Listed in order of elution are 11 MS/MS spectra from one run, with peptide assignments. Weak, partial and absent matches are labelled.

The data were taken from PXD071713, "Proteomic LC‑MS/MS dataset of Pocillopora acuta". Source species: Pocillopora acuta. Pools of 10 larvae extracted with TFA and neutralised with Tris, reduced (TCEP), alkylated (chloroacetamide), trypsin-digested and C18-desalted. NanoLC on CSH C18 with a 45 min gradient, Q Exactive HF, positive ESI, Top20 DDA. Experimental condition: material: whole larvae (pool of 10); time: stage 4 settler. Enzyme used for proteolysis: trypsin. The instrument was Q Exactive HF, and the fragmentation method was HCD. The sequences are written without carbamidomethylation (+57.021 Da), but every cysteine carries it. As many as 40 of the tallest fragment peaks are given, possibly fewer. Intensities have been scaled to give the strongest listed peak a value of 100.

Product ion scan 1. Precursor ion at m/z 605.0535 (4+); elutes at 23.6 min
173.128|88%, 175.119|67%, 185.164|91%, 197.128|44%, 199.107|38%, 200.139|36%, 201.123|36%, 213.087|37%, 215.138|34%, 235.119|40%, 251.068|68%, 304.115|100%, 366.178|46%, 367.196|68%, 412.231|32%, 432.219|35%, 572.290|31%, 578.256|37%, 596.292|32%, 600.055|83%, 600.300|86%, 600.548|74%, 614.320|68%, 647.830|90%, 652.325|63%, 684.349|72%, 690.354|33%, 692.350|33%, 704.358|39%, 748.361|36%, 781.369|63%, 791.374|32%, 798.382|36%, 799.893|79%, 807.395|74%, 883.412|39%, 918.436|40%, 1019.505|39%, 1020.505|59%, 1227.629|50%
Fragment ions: 367.196 y3 | 572.290 y20⁴⁺ | 600.300 p-NH3⁴⁺ | 600.548 p-NH3⁴⁺ isotope | 614.320 y11²⁺ | 652.325 y6 | 781.369 y7 | 918.436 y8 | 1227.629 y11
Putative IDs:
  ECKEELEAAKPVIHEGIDYGK selected as M+2, very likely, 90%
Intensity explained: 25%
Residues the ladder does not order: C2-K10, P11-I13, G16-D18, Y19-K21

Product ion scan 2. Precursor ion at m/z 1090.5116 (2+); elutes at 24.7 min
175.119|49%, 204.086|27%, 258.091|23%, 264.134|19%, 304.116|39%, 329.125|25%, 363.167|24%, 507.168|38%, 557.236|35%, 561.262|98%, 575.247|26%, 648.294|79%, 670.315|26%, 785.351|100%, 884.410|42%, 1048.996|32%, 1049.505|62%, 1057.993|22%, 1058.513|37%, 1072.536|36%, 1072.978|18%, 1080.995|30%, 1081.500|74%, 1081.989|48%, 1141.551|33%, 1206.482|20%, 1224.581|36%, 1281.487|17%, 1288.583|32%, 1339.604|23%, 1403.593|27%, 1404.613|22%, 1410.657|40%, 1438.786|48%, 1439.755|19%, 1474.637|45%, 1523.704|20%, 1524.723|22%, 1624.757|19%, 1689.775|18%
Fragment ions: 175.119 y1 | 264.134 a2 | 363.167 b3 | 561.262 y5 | 575.247 b5-NH3 | 648.294 y6 | 785.351 y7 | 884.410 y8 | 1080.995 p-H2O²⁺ | 1081.500 p-NH3²⁺ | 1141.551 y11 | 1288.583 y12 | 1410.657 y14-CH4SO | 1474.637 y14
Putative IDs:
  QYAQTLADM[Oxidation]GSLVHSPSSDR selected as M+1, very likely, 90%
Intensity explained: 48%
Residues the ladder does not order: Q1-A3, Q4-L6, A7-D8, G10-L12, P16-D19

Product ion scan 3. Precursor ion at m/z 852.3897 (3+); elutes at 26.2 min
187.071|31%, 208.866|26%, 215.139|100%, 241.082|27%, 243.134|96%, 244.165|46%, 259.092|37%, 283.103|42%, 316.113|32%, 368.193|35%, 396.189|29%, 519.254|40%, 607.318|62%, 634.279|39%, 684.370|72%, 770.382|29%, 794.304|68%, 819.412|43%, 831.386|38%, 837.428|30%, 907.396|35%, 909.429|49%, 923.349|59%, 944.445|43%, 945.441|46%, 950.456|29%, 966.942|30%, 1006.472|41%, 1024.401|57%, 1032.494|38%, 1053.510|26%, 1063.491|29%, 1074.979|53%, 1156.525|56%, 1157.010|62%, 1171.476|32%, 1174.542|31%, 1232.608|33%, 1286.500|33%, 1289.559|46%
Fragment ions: 215.139 a2 | 243.134 b2 | 244.165 y2 | 684.370 y7 | 831.386 y14²⁺ | 909.429 y16²⁺ | 950.456 y9 | 966.942 y17²⁺ | 1074.979 y19²⁺
Putative IDs:
  LEYSEDGVTFHYYHEPGQSAPK selected as M+1, very likely, 90%
Intensity explained: 29%
Residues the ladder does not order: L1-E2, S4-E5, G7-V8, T9-Y13, H14-E15, P16-A20, P21-K22

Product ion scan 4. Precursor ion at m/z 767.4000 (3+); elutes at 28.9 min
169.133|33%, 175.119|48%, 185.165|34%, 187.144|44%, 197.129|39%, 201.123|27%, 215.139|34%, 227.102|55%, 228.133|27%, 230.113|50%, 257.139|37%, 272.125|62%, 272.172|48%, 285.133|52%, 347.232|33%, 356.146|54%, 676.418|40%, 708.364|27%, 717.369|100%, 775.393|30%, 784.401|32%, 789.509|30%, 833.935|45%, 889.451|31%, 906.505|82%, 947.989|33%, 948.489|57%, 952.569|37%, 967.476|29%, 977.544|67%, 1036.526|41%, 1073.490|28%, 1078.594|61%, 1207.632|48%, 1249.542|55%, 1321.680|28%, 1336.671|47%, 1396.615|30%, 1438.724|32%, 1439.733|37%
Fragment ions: 272.125 b3-H2O | 676.418 y5 | 775.393 y13-H2O²⁺ | 784.401 y13²⁺ | 789.509 y6 | 833.935 y14²⁺ | 889.451 y15-NH3²⁺ | 948.489 y16²⁺ | 952.569 y7 | 1439.733 y12
Putative IDs:
  TSTITQVQGN[Deamidated]DEAYIYRPLK selected as M+2, likely, 75%
  TSTITQVQ[Deamidated]GNDEAYIYRPLK selected as M+2, long shot, 10%
  TSTITQVQGNDEAYIYRPLK selected as M+3, long shot, 5%
Deamidation and a 13C precursor both add about 1 Da.

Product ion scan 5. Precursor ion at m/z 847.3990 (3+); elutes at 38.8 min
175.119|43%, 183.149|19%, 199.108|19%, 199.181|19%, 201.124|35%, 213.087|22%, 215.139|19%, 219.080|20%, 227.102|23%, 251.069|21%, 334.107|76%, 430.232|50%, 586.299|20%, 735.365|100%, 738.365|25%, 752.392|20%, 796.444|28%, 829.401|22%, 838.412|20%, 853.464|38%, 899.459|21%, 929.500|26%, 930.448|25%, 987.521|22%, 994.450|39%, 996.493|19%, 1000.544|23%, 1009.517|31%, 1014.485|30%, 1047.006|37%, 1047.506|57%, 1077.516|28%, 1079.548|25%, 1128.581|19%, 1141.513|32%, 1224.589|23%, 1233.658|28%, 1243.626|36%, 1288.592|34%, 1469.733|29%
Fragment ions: 201.124 y2-NH3 | 219.080 b2 | 334.107 b3 | 430.232 y4 | 1047.006 y19²⁺ | 1047.506 y19²⁺ isotope
Putative IDs:
  AM[Oxidation]DLPSTGEGVHFYVFDNIPDAK selected as M+1, toss-up, 60%
  other, toss-up, 40%

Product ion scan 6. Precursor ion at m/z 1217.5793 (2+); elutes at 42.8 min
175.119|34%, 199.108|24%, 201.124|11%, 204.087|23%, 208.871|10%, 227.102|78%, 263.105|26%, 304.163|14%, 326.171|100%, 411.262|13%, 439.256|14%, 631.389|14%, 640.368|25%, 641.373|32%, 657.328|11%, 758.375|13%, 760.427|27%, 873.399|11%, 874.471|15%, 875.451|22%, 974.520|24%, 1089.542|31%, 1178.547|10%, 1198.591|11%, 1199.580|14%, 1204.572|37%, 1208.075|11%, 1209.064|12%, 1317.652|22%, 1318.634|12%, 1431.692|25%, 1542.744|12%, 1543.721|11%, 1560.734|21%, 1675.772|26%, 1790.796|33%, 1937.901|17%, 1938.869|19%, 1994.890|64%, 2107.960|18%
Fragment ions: 175.119 y1 | 199.108 a2 | 227.102 b2 | 263.105 internal-FD | 304.163 y2 | 326.171 b3 | 411.262 a4 | 439.256 b4 | 758.375 b7 | 760.427 y6 | 873.399 b8 | 875.451 y7 | 974.520 y8 | 1089.542 y9 | 1204.572 y10 | 1208.075 p-H2O²⁺ | 1317.652 y11 | 1431.692 y12 | 1542.744 y13-H2O | 1543.721 y13-NH3 | 1560.734 y13 | 1675.772 y14 | 1790.796 y15 | 1994.890 y17 | 2107.960 y18
Putative IDs:
  PEVIGFDDENLDDVDETLIER selected as M+1, near certain, 99%
Intensity explained: 75%
Residues the ladder does not order: P1-E2, G5-F6, E16-I19

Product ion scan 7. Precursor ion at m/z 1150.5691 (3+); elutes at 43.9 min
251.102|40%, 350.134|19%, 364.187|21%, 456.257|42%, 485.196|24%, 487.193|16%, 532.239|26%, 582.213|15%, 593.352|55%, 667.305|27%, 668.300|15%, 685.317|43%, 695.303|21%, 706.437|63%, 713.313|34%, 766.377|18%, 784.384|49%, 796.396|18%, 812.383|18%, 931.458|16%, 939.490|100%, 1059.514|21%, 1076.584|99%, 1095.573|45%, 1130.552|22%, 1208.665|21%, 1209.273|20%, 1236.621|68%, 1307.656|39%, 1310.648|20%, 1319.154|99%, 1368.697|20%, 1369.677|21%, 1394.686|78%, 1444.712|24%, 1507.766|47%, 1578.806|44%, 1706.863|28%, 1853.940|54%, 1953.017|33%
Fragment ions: 251.102 b2 | 350.134 internal-EGY | 364.187 b3 | 485.196 internal-PSQGD | 532.239 b5-H2O | 593.352 y5 | 685.317 a6 | 695.303 b6-H2O | 706.437 y6 | 713.313 b6 | 784.384 a7 | 812.383 b7 | 1076.584 y10 | 1236.621 y11 | 1307.656 y12 | 1310.648 y25-NH3²⁺ | 1319.154 y25²⁺ | 1368.697 y26²⁺ | 1394.686 y13 | 1507.766 y14 | 1578.806 y15 | 1706.863 y16 | 1853.940 y17 | 1953.017 y18
Putative IDs:
  SYIEGYVPSQGDTVVFQALSACPSADLPHALR selected as M+1, very likely, 90%
Intensity explained: 70%
Residues the ladder does not order: S1-Y2, E4-Y6, P8-V14, P23-D26, P28-R32

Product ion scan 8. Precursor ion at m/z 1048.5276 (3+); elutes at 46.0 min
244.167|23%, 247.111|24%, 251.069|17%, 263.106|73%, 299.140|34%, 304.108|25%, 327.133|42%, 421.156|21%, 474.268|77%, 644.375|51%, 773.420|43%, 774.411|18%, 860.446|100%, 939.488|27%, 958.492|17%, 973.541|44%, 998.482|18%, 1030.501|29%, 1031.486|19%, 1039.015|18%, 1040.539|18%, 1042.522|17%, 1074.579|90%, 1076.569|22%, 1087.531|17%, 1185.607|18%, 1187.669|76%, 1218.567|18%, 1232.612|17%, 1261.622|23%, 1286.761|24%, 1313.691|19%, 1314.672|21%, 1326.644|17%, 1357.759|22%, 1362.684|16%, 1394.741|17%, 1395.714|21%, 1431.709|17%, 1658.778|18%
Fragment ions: 299.140 a2 | 327.133 b2 | 474.268 y4 | 644.375 y6 | 773.420 y7 | 860.446 y8 | 939.488 y26³⁺ | 973.541 y9 | 1042.522 p-NH3³⁺ | 1074.579 y10 | 1185.607 b21²⁺ | 1187.669 y11 | 1326.644 b24-NH3²⁺ | 1357.759 y13
Putative IDs:
  YYVESLNESSEKDIQAVITLSEGLPTTR selected as M+1, toss-up, 60%
  YYVESLNESSEKDIQ[Deamidated]AVITLSEGLPTTR, long shot, 15%
  YYVESLN[Deamidated]ESSEKDIQAVITLSEGLPTTR, long shot, 10%
  other, long shot, 15%

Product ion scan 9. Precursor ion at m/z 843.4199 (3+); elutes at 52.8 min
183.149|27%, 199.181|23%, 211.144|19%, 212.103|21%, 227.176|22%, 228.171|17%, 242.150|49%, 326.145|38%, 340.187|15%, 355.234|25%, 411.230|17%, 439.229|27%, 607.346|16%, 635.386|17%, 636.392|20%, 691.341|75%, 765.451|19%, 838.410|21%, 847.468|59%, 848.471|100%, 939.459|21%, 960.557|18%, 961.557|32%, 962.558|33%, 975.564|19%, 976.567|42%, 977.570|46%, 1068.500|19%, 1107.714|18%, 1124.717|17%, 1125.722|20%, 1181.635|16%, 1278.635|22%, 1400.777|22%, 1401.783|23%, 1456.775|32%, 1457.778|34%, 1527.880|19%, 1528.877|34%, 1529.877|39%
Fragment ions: 199.181 a2 | 227.176 b2 | 691.341 y6 | 838.410 y7 | 939.459 y8 | 1068.500 y9 | 1278.635 y11
Putative IDs:
  LILAEFDFNGEPLETFPFDQGK selected as M+1, likely, 80%
  LILAEFDFN[Deamidated]GEPLETFPFDQGK, long shot, 10%
Deamidation and a 13C precursor both add about 1 Da.

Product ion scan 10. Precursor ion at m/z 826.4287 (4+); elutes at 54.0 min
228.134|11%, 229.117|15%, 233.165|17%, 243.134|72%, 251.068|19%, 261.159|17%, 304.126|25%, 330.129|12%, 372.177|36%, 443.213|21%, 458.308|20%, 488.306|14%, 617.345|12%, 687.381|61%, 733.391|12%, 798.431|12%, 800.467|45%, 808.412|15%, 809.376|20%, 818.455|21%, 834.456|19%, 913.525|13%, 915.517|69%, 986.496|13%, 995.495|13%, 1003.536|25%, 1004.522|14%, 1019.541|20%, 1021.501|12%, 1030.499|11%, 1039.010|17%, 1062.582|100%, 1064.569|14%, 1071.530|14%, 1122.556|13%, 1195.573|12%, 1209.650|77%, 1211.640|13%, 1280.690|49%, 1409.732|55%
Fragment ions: 233.165 a2 | 261.159 b2 | 443.213 b7²⁺ | 458.308 y4 | 687.381 y6 | 800.467 y7 | 986.496 b16-H2O²⁺ | 995.495 b16²⁺ | 1030.499 b17-NH3²⁺ | 1039.010 b17²⁺ | 1122.556 b19-NH3²⁺ | 1195.573 b20²⁺ | 1209.650 y21²⁺
Putative IDs:
  FIIDGW[Oxidation]HEKYPTEPLFSPSEILNDLVAR, long shot, 15%
  FIIDGWHEKYP[Oxidation]TEPLFSPSEILNDLVAR, long shot, 10%
  FIIDGWHEKYPTEP[Oxidation]LFSPSEILNDLVAR, long shot, 10%
  other, likely, 65%
The doubt is over which residue is modified.

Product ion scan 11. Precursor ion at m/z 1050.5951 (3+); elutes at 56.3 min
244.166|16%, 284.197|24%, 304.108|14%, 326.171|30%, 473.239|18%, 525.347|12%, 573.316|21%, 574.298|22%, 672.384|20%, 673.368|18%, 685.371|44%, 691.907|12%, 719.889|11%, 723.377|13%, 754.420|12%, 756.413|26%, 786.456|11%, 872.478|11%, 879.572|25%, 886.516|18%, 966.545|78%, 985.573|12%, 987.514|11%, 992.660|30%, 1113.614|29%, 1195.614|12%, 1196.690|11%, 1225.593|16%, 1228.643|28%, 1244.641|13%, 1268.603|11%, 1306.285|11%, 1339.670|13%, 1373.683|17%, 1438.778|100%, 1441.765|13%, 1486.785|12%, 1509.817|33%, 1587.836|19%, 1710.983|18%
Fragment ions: 244.166 y2 | 284.197 internal-IIG | 326.171 internal-PID | 473.239 internal-PIDF | 685.371 y7 | 691.907 b14²⁺ | 719.889 y14²⁺ | 756.413 y8 | 879.572 b9 | 966.545 y10 | 992.660 b10 | 1113.614 y11 | 1228.643 y12 | 1438.778 y14 | 1509.817 y15 | 1710.983 b18
Putative IDs:
  LGVKPLASIIGFADASVAPIDFPIAPAAAMPK selected as M+1, very likely, 90%
Intensity explained: 60%
Residues the ladder does not order: L1-I9, G11-D14, A15-V17, P19-I20, P23-I24, P26-M30, P31-K32